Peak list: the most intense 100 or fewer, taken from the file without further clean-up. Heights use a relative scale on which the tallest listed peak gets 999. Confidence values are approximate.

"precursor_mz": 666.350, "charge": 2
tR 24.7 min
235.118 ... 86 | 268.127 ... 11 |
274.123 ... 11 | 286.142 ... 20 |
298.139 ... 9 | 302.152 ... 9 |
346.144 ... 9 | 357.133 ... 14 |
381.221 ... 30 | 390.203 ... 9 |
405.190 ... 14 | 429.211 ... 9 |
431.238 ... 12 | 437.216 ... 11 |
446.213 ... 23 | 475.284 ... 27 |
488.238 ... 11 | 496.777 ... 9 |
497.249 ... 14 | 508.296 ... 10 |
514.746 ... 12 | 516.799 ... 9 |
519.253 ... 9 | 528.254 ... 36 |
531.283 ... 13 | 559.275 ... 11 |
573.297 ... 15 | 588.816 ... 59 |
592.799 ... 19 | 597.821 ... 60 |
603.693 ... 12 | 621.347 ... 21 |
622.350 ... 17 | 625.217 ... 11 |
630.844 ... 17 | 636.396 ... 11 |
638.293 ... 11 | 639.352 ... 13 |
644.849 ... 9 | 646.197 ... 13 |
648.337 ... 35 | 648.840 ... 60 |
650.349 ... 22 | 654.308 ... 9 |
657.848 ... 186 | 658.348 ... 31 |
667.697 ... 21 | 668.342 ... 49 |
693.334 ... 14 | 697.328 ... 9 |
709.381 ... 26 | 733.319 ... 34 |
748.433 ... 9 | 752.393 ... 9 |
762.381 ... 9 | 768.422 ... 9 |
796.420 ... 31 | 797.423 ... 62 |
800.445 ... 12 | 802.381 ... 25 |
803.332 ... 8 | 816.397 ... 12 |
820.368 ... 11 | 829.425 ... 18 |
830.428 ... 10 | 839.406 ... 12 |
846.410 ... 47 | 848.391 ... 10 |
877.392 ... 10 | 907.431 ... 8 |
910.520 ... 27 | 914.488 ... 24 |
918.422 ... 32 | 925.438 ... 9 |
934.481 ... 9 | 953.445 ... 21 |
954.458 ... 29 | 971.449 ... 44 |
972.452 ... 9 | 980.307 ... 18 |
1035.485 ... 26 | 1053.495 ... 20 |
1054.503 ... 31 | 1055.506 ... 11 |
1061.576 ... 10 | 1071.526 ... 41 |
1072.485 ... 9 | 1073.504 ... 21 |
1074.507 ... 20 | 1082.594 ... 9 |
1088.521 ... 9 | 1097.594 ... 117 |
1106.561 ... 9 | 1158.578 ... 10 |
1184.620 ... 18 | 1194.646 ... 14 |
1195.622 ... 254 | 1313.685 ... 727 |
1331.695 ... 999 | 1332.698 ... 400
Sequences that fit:
  HPSTISSFNTLK: very high, 99%
Modified residues: none
Calculated mass: 1330.6881 Da
Intensity explained: 49%
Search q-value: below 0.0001
Organism: Flavobacterium johnsoniae
Neutral mass: 1330.685 Da
Stretches of unproven order: S3-I5, S7-F8, L11-K12
Peak labels: 235.118 b2+, 390.203 y7-NH3++, 405.190 b4-H2O+, 429.211 b8++, 475.284 y4+, 496.777 y9-H2O++, 588.816 y11-H2O++, 597.821 y11++, 657.848 precursor-NH3++, 658.348 precursor-NH3++ M+1, 709.381 y6+, 796.420 y7+, 839.406 b8-H2O+, 953.445 b9-H2O+, 971.449 b9+, 972.452 b9+ M+1, 1054.503 b10-H2O+, 1055.506 b10-H2O+ M+1, 1072.485 b10+, 1097.594 y10+, 1194.646 y11+, 1331.695 precursor+, 1332.698 precursor+ M+1

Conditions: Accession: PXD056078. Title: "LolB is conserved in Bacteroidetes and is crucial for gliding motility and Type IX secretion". Origin (species): Flavobacterium johnsoniae. Digestion: trypsin. Data were collected on timsTOF Pro.